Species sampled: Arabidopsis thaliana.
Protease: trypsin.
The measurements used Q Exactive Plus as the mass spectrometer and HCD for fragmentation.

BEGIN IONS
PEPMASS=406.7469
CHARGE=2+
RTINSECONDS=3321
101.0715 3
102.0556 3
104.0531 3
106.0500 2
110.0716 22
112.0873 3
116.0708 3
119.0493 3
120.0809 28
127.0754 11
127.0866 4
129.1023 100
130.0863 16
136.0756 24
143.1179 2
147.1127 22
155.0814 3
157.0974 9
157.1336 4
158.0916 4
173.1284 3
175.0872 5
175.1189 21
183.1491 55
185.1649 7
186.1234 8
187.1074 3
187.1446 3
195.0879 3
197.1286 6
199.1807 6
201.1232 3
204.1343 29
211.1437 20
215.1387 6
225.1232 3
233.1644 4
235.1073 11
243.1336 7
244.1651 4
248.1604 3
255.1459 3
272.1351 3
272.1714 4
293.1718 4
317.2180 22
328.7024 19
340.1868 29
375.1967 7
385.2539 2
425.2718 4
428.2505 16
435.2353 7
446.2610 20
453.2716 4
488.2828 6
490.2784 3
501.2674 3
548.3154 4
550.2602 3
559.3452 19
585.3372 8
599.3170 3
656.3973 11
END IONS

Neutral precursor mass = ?
Take the m/z, subtract 1.00728, multiply what remains by 2, and you get 811.479 Da.

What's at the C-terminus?
Lysine (K).

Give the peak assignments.
y1 (147.1127) | y2 (204.1343) | y3 (317.2180) | y4 (446.2610) | y5 (559.3452) | y6 (656.3973) | y6(2+) (328.7024) | b2 (157.0974) | y1-NH3 (130.0863) | y2-H2O (186.1234) | y2-NH3 (187.1074) | y4-H2O (428.2505) | a2 (129.1023) | internal-PI-CO (183.1491) | internal-VP (197.1286) | internal-PI (211.1437) | internal-IE-CO (215.1387) | internal-IE-H2O (225.1232) | internal-IE (243.1336) | internal-PIE (340.1868) | internal-PIEI (453.2716) | immonium E (102.0556)

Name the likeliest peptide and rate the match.
GVPIEIGK
Confidence in the match: 85%
Lower-ranked matches: VGPLEGLK 10%

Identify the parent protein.
1-deoxy-D-xylulose-5-phosphate synthase, chloroplastic (DXS, Q38854), residues 572 to 579 (other genes whose proteins hold it: 2).

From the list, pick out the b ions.
b2.

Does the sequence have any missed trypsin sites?
No.